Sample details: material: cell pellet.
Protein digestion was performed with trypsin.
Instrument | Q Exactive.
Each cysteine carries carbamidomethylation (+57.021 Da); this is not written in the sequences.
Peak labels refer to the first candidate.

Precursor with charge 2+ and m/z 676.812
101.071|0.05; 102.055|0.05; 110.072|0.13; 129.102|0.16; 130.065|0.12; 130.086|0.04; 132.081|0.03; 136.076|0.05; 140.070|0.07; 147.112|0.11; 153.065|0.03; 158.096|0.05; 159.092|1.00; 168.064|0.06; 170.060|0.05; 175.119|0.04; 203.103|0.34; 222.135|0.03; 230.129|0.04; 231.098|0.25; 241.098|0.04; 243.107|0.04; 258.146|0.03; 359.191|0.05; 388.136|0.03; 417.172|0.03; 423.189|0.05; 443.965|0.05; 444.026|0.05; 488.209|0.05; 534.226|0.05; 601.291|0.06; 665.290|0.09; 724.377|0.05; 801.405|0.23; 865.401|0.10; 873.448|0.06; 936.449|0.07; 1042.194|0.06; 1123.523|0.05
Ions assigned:
mz,ion
147.112,y1
423.189,y3
665.290,y5
865.401,y7
936.449,y8
231.098,b2
417.172,b3
488.209,b4
129.102,y1-18
130.086,y1-17
258.146,y2-18
359.191,y3-64
534.226,y4-17
601.291,y5-64
801.405,y7-64
203.103,a2
243.107,int. NQ
101.071,Q immonium
102.055,E immonium
159.092,W immonium
Proposed sequence: TEWASLNQM[Oxidation]EK [99%]
Modifications: oxidation on M9
Chemical formula: C57H89N15O21S
Calculated mass: 1351.6078 Da
Cleavages seen: 6 of 10
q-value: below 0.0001
Observed mass: 1351.609 Da
Order not fixed by the main ion series: T1-E2, S5-L6, N7-Q8, M9-E10